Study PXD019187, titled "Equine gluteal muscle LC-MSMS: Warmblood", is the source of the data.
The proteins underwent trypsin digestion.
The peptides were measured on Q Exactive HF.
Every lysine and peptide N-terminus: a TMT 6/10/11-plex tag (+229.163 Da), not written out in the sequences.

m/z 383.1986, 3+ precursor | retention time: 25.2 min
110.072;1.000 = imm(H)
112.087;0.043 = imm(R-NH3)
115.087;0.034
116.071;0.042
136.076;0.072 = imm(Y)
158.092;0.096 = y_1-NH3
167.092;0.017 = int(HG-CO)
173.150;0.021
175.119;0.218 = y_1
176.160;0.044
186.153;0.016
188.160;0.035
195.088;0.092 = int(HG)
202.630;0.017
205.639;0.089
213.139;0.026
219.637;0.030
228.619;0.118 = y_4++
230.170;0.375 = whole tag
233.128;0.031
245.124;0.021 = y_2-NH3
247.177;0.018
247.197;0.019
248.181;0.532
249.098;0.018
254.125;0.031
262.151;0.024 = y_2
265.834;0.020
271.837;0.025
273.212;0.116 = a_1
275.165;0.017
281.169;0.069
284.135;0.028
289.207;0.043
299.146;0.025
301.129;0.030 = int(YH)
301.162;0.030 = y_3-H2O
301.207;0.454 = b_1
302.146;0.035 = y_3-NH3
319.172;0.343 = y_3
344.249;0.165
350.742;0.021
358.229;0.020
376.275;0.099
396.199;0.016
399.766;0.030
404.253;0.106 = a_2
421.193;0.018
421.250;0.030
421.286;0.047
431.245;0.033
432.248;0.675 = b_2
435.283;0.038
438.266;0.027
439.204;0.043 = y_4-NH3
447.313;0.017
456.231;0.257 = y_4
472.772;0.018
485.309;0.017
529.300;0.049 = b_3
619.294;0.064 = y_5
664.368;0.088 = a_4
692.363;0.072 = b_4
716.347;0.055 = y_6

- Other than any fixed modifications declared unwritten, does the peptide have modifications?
  No, none.

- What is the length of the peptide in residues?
  The peptide is 8 residues long.

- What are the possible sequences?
  * AMPYHGSR (secure, 99%)

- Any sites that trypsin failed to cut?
  None present.